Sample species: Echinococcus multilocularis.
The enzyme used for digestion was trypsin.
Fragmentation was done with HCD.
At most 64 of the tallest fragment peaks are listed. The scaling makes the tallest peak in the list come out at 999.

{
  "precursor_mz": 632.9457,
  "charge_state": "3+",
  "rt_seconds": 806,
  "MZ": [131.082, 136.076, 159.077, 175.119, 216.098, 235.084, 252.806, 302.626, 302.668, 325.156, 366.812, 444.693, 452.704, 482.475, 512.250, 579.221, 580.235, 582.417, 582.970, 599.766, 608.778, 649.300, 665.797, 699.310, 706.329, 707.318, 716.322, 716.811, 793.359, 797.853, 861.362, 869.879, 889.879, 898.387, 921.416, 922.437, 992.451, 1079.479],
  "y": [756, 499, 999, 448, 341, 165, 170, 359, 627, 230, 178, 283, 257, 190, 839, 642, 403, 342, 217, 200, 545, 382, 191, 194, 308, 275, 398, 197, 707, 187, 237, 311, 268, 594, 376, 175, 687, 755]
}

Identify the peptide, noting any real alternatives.
  TGGSYTNHSAQSGHSSYR | 99%

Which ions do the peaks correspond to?
175.12 (y1) | 512.25 (y4) | 649.30 (y5) | 325.16 (y5++) | 706.33 (y6) | 793.36 (y7) | 921.42 (y8) | 992.45 (y9) | 1079.48 (y10) | 608.78 (y11++) | 665.80 (y12++) | 716.32 (y13++) | 797.85 (y14++) | 869.88 (y16++) | 898.39 (y17++) | 159.08 (b2) | 216.10 (b3) | 452.70 (y8-NH3++) | 599.77 (y11-H2O++) | 707.32 (y13-H2O++) | 861.36 (y16-NH3++) | 889.88 (y17-NH3++) | 131.08 (a2) | 136.08 (immonium Y)

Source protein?
RNA helicase (EmuJ_000900600, A0A068YDI3), residues 479 to 496.

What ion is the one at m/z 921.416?
You are looking at y8 at m/z 921.416, which corresponds to the last 8 residues (QSGHSSYR), charge 1+.